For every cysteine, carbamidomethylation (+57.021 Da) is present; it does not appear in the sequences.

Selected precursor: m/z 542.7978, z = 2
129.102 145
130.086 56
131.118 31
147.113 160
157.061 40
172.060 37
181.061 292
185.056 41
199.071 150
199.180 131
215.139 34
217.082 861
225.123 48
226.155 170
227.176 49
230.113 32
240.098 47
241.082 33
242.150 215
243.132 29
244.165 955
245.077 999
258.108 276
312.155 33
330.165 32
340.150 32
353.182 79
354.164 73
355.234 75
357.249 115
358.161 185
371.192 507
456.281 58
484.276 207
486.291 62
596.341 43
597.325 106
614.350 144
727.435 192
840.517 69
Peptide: DELLQEIPK
Estimated probability: 0.99
Alternatives: n/a
Modifications: none
Molecular formula: C48H81N11O17
Calculated mass: 1083.5812 Da
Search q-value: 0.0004
Fragment ions:
- 245.077: b2
- 244.165: y2
- 217.082: a2
- 371.192: int(LQE)
- 258.108: int(QE)
- 242.150: int(LQ)
- 484.276: int(ELLQ)
- 727.435: y6
- 358.161: b3
- 226.155: y2-H2O
- 147.113: y1
- 129.102: y1-H2O
- 614.350: y5
- 199.180: int(LL-CO)
- 357.249: y3
- 597.325: y5-NH3
- 353.182: int(LQE-H2O)
- 355.234: int(LLQ)
- 840.517: y7
- 486.291: y4
- 130.086: y1-NH3
- 227.176: int(LL)
- 225.123: int(EL-H2O)
- 240.098: int(QE-H2O)
- 596.341: y5-H2O
- 215.139: int(EL-CO)
- 230.113: int(QE-CO)
- 330.165: a3
- 340.150: b3-H2O
- 243.132: int(EL)

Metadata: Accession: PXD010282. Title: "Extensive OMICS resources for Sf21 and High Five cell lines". The study's record names Spodoptera frugiperda and Trichoplusia ni. Conditions of this sample: strain: Sf21; material: cells; extract: tryptic peptides, high pH reversed-phase prefractionated; method: MaxQuant Andromeda peak list, HCD FTMS. Proteins were proteolysed with trypsin. Where isotope peaks gave a fragment's charge, it was converted to its singly charged m/z.